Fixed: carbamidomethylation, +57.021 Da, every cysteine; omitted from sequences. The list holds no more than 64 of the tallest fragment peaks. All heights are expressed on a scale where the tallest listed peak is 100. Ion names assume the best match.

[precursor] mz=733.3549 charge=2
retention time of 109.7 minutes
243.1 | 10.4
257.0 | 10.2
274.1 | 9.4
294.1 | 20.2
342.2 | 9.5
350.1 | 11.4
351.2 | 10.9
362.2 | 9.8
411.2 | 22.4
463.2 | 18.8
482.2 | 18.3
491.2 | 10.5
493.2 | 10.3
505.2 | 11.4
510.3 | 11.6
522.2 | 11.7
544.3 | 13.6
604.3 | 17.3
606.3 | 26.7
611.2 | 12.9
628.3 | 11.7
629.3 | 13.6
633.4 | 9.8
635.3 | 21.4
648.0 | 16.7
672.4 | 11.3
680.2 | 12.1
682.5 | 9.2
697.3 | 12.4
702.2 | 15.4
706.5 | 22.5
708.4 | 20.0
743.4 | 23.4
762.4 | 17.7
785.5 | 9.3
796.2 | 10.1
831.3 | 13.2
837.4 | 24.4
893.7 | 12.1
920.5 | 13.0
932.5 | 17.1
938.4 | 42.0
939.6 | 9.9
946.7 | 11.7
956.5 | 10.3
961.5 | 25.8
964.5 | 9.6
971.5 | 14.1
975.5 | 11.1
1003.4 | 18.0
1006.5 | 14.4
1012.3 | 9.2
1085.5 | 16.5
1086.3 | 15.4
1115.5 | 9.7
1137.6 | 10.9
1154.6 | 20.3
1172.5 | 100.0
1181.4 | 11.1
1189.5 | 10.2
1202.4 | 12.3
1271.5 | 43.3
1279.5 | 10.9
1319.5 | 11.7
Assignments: 1172.5: y(10); 1271.5: y(11); 938.4: y(8); 837.4: y(7); 706.5: y(6); 635.3: y(5); 294.1: b(3); 932.5: b(9); 1085.5: y(9); 629.3: b(6); 831.3: b(8); 611.2: b(6)-H2O; 510.3: b(5)-H2O; 939.6: y(8) isotope
Call: GHVSFTMATMVER
Assignment confidence: 99%
Next best: nothing close
Modified residues: none
Formula: C62H100N18O19S2
Theoretical neutral mass: 1464.6854 Da
Error: +6.7 ppm
Backbone bonds with an ion: 8 of 12
Precursor neutral mass: 1464.695 Da

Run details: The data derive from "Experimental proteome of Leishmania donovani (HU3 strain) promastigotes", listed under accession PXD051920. The sample was obtained from Leishmania donovani. Sample conditions: strain: HU3; material: promastigote cells; time: mid-logarithmic growth phase; medium: RPMI with 10% fetal bovine serum and hemin. Protease used: trypsin. MS instrument: LTQ Orbitrap Velos. Expect fragment mass errors of up to 0.5 m/z.